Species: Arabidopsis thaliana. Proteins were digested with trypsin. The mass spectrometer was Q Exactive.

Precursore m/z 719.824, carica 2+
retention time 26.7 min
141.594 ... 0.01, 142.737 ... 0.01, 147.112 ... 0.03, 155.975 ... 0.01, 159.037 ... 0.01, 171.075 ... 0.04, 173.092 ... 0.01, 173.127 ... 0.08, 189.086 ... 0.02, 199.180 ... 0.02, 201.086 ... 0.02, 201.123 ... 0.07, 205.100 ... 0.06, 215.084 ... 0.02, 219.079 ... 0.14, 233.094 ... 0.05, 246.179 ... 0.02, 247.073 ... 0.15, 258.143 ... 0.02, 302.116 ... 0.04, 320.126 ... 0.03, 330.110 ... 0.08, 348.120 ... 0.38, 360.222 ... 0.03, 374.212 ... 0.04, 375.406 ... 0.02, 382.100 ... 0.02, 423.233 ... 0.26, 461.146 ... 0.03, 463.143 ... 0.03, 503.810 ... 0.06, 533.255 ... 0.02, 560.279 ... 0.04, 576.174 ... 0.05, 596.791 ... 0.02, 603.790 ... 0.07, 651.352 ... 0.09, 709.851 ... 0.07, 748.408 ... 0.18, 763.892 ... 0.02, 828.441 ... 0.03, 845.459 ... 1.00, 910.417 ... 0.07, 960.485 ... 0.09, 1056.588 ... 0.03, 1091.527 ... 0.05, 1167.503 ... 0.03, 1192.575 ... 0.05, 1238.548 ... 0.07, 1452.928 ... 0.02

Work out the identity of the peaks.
{"y8": 845.459, "b3": 348.120, "y8²⁺": 423.233, "y7": 748.408, "b2": 247.073, "a2": 219.079, "y9": 960.485, "y6": 651.352, "b3-H2O": 330.110, "MT-CO internal": 205.100, "y10": 1091.527, "b5-H2O": 576.174, "MT internal": 233.094, "y11": 1192.575, "b4-H2O": 461.146, "y8-NH3": 828.441, "y3": 360.222, "a3": 320.126, "y1": 147.112, "y11²⁺": 596.791, "MT-H2O internal": 215.084, "y2": 246.179}

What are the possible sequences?
DMTMDPPGPHNVK
Estimated confidence: near certain

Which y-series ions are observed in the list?
y1, y2, y3, y6, y7, y8, y9, y10 and y11.

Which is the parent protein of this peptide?
Aconitate hydratase 3, mitochondrial (ACO3, Q9SIB9), residues 747 to 759 (not unique: other genes encoding it, 2).